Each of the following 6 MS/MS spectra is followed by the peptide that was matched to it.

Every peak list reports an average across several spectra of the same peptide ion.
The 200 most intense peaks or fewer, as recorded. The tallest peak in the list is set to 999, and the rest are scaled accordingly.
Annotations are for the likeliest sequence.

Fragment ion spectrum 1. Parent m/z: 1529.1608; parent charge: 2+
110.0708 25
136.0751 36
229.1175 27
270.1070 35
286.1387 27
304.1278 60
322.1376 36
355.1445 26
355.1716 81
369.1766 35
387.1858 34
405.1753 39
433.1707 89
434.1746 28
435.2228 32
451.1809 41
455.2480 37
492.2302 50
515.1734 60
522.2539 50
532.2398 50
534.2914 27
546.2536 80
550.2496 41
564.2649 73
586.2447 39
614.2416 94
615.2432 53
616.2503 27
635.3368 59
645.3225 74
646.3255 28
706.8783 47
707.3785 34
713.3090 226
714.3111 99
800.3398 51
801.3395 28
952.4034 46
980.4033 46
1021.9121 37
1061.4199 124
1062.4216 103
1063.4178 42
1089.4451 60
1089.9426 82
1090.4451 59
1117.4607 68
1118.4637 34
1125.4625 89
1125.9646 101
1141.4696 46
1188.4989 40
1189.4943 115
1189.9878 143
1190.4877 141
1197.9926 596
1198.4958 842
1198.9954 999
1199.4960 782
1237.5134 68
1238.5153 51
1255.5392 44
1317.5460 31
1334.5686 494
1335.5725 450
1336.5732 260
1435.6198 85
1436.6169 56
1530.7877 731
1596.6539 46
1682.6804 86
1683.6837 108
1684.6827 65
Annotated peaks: y3 +HAQ 355.17, y4 +H 492.23, y10 1237.51, y11 +P 1334.57, y12 +T 1435.62, y14 +SC[+57.0215] 1682.68, y20++ 1197.99, b2 +VE 229.12, b3 +G 286.14, b4 +T 387.19, b5 +Y 550.25, y11-NH3 1317.55, b4-H2O 369.18, b5-H2O 532.24, b6-H2O 645.32, a5 522.25, int(GTY-H2O) 304.13, int(GTY) 322.14, int(PPC[+57.0215]) 355.14, int(GTYL) 435.22, int(EGTY) 451.18, int(PPC[+57.0215]C[+57.0215]) 515.17, int(PPC[+57.0215]C[+57.0215]V) 614.24, int(PC[+57.0215]C[+57.0215]VV) 616.25, int(PPC[+57.0215]C[+57.0215]VV) 713.31, immonium H 110.07, immonium Y 136.08, int(PPC[+57.0215]C[+57.0215]V) 13C 615.24, b6-H2O 13C 646.33, int(PPC[+57.0215]C[+57.0215]VV) 13C 714.31, y20++ 13C 1198.50, y20++ 13C2 1199.00, y20++ 13C3 1199.50, y10 13C 1238.52, y11 13C 1335.57, y11 13C2 1336.57, y12 13C 1436.62, y14 13C 1683.68, y14 13C2 1684.68
Peptide: VEGTYLPPC[+57.0215]C[+57.0215]VVSC[+57.0215]TPPSC[+57.0215]C[+57.0215]QLHHAQ (0.90)
PTMs: carbamidomethylation on C9, carbamidomethylation on C10, carbamidomethylation on C14, carbamidomethylation on C19 and carbamidomethylation on C20
Elemental formula: C127H197N37O41S5

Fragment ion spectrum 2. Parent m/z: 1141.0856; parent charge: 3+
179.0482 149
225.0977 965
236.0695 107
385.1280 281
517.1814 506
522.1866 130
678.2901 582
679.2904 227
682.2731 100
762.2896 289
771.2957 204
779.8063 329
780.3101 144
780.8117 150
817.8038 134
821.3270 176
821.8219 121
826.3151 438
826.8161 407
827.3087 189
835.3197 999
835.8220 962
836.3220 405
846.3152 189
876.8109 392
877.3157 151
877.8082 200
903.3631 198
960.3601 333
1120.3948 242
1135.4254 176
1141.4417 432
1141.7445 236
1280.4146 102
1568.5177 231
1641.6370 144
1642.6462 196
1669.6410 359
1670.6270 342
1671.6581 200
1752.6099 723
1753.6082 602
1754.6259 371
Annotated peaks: y1 +C[+57.0215] 179.05, y2 +G 236.07, y5 +HSG 517.18, y9 846.32, y11 +GG 960.36, y12 +C[+57.0215] 1120.39, y13 +C[+57.0215] 1280.41, y17 1568.52, y19 +PS 1752.61, y19++ 876.81, b2 +SH 225.10, b3 +C[+57.0215] 385.13, b4 +H 522.19, b5 +R 678.29, b13++ 771.30, b14 +Q 1669.64, b14++ 835.32, b13-H2O++ 762.29, b14-H2O++ 826.32, a14 1641.64, precursor-NH3+++ 1135.43, b5 13C 679.29, b14-H2O++ 13C 826.82, b14-H2O++ 13C2 827.31, b14++ 13C 835.82, b14++ 13C2 836.32, y19++ 13C 877.32, y19++ 13C2 877.81, a14 13C 1642.65, b14 13C 1670.63, y19 13C 1753.61, y19 13C2 1754.63
Peptide: SHC[+57.0215]HRPQSSGC[+57.0215]C[+57.0215]SQPSGGSSC[+57.0215]C[+57.0215]GGGSGQHSGGC[+57.0215] (0.90)
PTMs: carbamidomethylation on C3, carbamidomethylation on C11, carbamidomethylation on C12, carbamidomethylation on C21, carbamidomethylation on C22 and carbamidomethylation on C33
Elemental formula: C124H193N51O52S6

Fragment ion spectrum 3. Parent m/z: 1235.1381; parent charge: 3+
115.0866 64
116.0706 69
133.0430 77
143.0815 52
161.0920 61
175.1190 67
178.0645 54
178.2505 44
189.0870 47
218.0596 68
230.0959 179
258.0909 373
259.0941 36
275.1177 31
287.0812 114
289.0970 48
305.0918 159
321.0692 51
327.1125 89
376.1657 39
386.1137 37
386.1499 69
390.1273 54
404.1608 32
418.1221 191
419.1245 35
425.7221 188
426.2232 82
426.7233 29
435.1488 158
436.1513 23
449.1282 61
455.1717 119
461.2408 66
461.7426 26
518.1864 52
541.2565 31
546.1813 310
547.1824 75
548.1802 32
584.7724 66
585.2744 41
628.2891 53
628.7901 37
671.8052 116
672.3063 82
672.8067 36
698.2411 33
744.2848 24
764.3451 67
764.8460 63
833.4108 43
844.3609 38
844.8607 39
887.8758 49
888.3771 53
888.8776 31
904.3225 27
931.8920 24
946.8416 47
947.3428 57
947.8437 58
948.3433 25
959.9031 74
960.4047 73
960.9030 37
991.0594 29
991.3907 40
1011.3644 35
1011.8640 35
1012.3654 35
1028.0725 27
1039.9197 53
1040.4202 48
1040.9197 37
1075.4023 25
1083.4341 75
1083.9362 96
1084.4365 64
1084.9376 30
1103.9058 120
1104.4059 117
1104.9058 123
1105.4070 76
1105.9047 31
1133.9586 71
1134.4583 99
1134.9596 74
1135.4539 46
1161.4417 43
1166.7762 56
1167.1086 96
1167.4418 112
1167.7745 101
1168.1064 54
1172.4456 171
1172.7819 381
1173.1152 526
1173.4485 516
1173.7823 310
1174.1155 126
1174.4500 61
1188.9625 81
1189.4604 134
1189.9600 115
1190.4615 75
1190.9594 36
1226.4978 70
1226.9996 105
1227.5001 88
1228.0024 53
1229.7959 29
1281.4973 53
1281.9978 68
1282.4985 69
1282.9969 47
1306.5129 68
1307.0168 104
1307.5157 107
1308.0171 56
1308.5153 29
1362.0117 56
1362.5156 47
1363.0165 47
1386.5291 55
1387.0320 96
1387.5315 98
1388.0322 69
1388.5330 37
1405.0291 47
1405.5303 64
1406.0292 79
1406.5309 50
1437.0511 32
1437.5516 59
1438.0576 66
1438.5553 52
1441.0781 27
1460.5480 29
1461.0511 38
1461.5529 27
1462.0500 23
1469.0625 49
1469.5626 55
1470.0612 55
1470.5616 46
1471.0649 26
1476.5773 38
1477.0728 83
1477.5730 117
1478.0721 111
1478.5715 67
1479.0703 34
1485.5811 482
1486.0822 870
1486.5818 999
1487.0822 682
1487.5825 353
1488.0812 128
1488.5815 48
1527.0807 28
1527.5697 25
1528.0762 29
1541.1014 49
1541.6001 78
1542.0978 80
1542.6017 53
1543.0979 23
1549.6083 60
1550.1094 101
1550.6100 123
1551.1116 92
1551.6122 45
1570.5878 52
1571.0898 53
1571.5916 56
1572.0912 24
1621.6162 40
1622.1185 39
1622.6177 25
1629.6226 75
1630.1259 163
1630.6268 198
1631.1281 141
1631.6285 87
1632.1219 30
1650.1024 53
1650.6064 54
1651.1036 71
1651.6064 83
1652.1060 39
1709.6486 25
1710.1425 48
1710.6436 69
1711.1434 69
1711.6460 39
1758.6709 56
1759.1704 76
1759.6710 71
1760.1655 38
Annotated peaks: y1 +R 175.12, y6++ 425.72, y7++ +A 461.24, y8++ +C[+57.0215] 541.26, y9++ +S 584.77, y10++ +S 628.29, y11++ +S 671.81, y13++ +GQ 764.35, y14++ +C[+57.0215] 844.36, y15++ +S 887.88, y17++ +GS 959.90, y18++ +C[+57.0215] 1039.92, y19++ +S 1083.43, y20++ +T 1133.96, y22++ +GQ 1226.50, y23++ +C[+57.0215] 1306.51, y24++ +C[+57.0215] 1386.53, y25++ +T 1437.05, y26++ +P 1485.58, y27++ +Q 1549.61, y28++ +C[+57.0215] 1629.62, y29++ +C[+57.0215] 1709.65, y30+++ +P 1172.45, b2 +ST 189.09, y6-NH3 833.41, y26-H2O++ 1476.58, y26-NH3++ 1477.07, y27-NH3++ 1541.10, a2 161.09, int(SC[+57.0215]G-H2O) 287.08, int(SC[+57.0215]G) 305.09, int(C[+57.0215]QP) 386.15, int(PC[+57.0215]C[+57.0215]) 418.12, int(C[+57.0215]C[+57.0215]Q) 449.13, int(PC[+57.0215]C[+57.0215]Q) 546.18, int(PC[+57.0215]C[+57.0215]QPT) 744.28, immonium C(cam) 133.04, int(PC[+57.0215]C[+57.0215]) 13C 419.12, y6++ 13C 426.22, y6++ 13C2 426.72, y7++ 13C 461.74, int(PC[+57.0215]C[+57.0215]Q) 13C 547.18, int(PC[+57.0215]C[+57.0215]Q) 13C2 548.18, y9++ 13C 585.27, y10++ 13C 628.79, y11++ 13C 672.31, y11++ 13C2 672.81, y13++ 13C 764.85, y14++ 13C 844.86, y15++ 13C 888.38, y15++ 13C2 888.88, y17++ 13C 960.40, y17++ 13C2 960.90, y18++ 13C 1040.42, y18++ 13C2 1040.92, y19++ 13C 1083.94, y19++ 13C2 1084.44, y19++ 13C3 1084.94, y20++ 13C 1134.46, y20++ 13C2 1134.96, y20++ 13C3 1135.45, y30+++ 13C 1172.78, y30+++ 13C2 1173.12, y30+++ 13C3 1173.45, y22++ 13C 1227.00, y22++ 13C2 1227.50, y22++ 13C3 1228.00, y23++ 13C 1307.02, y23++ 13C2 1307.52, y23++ 13C3 1308.02, y24++ 13C 1387.03, y24++ 13C2 1387.53, y24++ 13C3 1388.03, y25++ 13C 1437.55, y25++ 13C2 1438.06, y25++ 13C3 1438.56, y26-NH3++ 13C 1477.57, y26-NH3++ 13C2 1478.07, y26-NH3++ 13C3 1478.57, y26++ 13C 1486.08, y26++ 13C2 1486.58, y26++ 13C3 1487.08, y27-NH3++ 13C 1541.60, y27-NH3++ 13C2 1542.10, y27-NH3++ 13C3 1542.60, y27++ 13C 1550.11, y27++ 13C2 1550.61, y27++ 13C3 1551.11, y28++ 13C 1630.13, y28++ 13C2 1630.63, y28++ 13C3 1631.13, y29++ 13C 1710.14, y29++ 13C2 1710.64, y29++ 13C3 1711.14
Peptide: STPC[+57.0215]C[+57.0215]QPTC[+57.0215]C[+57.0215]GQTSC[+57.0215]GSSC[+57.0215]GQSSSC[+57.0215]APVYC[+57.0215]RR (0.99)
PTMs: carbamidomethylation on C4, carbamidomethylation on C5, carbamidomethylation on C9, carbamidomethylation on C10, carbamidomethylation on C15, carbamidomethylation on C19, carbamidomethylation on C25 and carbamidomethylation on C30
Elemental formula: C138H223N49O55S8

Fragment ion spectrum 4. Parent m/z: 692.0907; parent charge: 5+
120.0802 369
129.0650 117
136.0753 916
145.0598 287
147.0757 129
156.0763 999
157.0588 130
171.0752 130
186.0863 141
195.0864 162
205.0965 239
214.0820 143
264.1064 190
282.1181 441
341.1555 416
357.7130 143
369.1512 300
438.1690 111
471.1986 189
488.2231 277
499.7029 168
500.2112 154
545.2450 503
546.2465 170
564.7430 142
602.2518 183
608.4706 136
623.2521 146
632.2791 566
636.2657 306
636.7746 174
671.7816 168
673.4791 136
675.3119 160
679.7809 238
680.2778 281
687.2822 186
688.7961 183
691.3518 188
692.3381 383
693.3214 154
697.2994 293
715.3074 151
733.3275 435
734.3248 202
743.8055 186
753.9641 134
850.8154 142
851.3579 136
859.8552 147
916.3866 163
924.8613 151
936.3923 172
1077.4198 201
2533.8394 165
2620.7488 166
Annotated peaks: y1 +H 156.08, y3 +GQ 341.16, y4 +F 488.22, y5 +G 545.25, y6 +S 632.28, y7 +T 733.33, y14++ 687.28, b2 +SG 145.06, b3 +H 282.12, b4 +S 369.15, b9++ 471.20, b10++ +G 499.70, b14++ 688.80, y7-H2O 715.31, y19-NH3++ 924.86, b3-H2O 264.11, b5-H2O 438.17, b13-H2O++ 636.27, b14-H2O++ 679.78, b14-NH3++ 680.28, b15-H2O++ 743.81, b18-NH3++ 859.86, int(GQ) 186.09, int(GH) 195.09, int(GF) 205.10, immonium F 120.08, immonium Y 136.08, b10++ 13C 500.21, y5 13C 546.25, b13-H2O++ 13C 636.77, y7 13C 734.32
Peptide: SGHSSYGQHGFGSSQSSGYGQHGSSSGQTSGFGQH (0.90)
PTMs: none
Elemental formula: C142H198N48O55

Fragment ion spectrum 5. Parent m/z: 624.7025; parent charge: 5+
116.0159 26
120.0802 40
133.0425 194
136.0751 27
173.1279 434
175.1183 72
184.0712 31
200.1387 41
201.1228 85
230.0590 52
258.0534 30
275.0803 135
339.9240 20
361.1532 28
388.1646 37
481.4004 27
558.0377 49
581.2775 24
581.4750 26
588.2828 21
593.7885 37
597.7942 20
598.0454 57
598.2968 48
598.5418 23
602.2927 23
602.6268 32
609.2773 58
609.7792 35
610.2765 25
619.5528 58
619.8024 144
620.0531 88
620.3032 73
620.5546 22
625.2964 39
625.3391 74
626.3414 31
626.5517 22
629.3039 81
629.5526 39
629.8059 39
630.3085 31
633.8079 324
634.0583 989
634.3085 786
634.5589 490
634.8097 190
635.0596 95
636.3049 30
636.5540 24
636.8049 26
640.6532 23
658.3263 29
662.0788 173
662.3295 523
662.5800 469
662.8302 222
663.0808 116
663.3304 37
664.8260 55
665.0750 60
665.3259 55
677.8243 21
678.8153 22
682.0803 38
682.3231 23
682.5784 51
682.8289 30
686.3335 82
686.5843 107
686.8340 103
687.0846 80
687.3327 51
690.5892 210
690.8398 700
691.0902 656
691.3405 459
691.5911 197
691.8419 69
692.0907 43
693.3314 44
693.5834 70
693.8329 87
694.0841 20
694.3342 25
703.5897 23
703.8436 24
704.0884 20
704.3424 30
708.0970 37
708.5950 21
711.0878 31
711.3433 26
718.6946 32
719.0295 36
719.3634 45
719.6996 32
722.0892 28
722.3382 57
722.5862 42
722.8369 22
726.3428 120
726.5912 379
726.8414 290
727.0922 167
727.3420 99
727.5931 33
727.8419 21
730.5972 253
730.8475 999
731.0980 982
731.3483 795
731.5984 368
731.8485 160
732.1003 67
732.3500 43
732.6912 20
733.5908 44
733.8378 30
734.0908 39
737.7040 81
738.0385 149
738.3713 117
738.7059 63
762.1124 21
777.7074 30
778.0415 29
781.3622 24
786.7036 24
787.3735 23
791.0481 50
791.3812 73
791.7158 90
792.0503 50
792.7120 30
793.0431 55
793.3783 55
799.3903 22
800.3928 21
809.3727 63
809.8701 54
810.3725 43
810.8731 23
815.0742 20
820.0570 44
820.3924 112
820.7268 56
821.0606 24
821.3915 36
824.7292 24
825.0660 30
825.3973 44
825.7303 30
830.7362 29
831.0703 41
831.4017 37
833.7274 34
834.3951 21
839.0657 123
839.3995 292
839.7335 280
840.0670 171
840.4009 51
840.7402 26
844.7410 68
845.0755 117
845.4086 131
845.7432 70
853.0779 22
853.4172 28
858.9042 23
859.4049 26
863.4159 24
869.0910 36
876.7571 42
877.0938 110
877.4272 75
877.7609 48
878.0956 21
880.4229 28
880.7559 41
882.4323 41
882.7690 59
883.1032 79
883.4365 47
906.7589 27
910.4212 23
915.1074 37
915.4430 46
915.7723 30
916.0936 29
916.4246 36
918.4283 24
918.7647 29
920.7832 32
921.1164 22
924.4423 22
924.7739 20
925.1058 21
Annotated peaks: y1 +R 175.12, y5 629.30, y11++ 609.28, y17+++ 602.29, y24+++ 844.74, y25+++ +L 882.43, b2 +SL 201.12, b3 +C[+57.0215] 361.15, b5 +NL 588.28, b13++ 693.83, y12-NH3++ 678.82, y15-NH3++ 809.37, y16-NH3++ 858.90, a2 173.13, immonium F 120.08, immonium C(cam) 133.04, immonium Y 136.08, y17+++ 13C 602.63, y11++ 13C 609.78, y11++ 13C2 610.28, y5 13C 630.31, b13++ 13C 694.33, y15-NH3++ 13C 809.87, y15-NH3++ 13C2 810.37, y15-NH3++ 13C3 810.87, y24+++ 13C 845.08, y24+++ 13C2 845.41, y24+++ 13C3 845.74, y16-NH3++ 13C 859.40, y25+++ 13C 882.77, y25+++ 13C2 883.10, y25+++ 13C3 883.44
Peptide: SLC[+57.0215]NLGSC[+57.0215]GPRIAVGGFRAGSC[+57.0215]GRSFGYR (0.90)
PTMs: carbamidomethylation on C3, carbamidomethylation on C8 and carbamidomethylation on C22
Elemental formula: C130H207N45O39S3

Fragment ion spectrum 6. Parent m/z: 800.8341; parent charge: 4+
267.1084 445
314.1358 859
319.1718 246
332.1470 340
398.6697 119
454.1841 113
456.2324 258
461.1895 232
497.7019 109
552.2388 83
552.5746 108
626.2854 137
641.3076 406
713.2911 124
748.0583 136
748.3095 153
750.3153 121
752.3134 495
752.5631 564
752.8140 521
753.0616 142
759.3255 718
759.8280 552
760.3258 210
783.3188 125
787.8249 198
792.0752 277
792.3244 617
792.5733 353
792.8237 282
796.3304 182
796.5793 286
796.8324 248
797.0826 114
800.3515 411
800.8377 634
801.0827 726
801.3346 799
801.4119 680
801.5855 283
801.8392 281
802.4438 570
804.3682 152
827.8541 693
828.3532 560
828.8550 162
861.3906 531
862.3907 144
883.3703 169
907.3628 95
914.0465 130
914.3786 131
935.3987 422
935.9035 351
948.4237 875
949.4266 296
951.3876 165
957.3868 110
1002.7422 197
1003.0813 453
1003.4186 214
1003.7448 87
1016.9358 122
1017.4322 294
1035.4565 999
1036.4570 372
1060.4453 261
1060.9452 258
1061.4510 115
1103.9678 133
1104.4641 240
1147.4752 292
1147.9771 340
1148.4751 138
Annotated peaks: y3 +GSR 319.17, y4 +H 456.23, y6 +GQ 641.31, y7 +Y 804.37, y8 +G 861.39, y9 +S 948.42, y10 +S 1035.46, y16++ 759.33, y17++ +H 827.85, y17+++ 552.24, y19++ +SQ 935.40, y20++ +Y 1016.94, y21++ +S 1060.45, y22++ +S 1103.97, y23++ +S 1147.48, y28+++ 914.05, y30+++ +HE 1002.74, y30++++ 752.31, b3 +GHH 332.15, b4 +E 461.19, b9 907.36, b9++ 454.18, b10++ +S 497.70, y16-H2O++ 750.32, y18-NH3++ 883.37, b3-H2O 314.14, precursor-H2O++++ 796.33, precursor-NH3++++ 796.58, precursor++++ 800.84, int(HE) 267.11, y17+++ 13C 552.57, y30++++ 13C 752.56, y30++++ 13C2 752.81, y30++++ 13C3 753.06, y16++ 13C 759.83, y16++ 13C2 760.33, precursor-NH3++++ 13C 796.83, precursor-NH3++++ 13C2 797.08, precursor++++ 13C 801.08, precursor++++ 13C2 801.33, precursor++++ 13C3 801.59, y17++ 13C 828.35, y17++ 13C2 828.86, y8 13C 862.39, y28+++ 13C 914.38, y19++ 13C 935.90, y9 13C 949.43, y30+++ 13C 1003.08, y30+++ 13C2 1003.42, y30+++ 13C3 1003.74, y10 13C 1036.46, y21++ 13C 1060.95, y21++ 13C2 1061.45, y22++ 13C 1104.46, y23++ 13C 1147.98, y23++ 13C2 1148.48
Peptide: GHHESSSGQSSSYSQHGSGSGHSSGYGQHGSR (0.99)
PTMs: none
Elemental formula: C126H182N48O52

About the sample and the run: Organism of origin: Homo sapiens. Spectra were acquired by HCD fragmentation.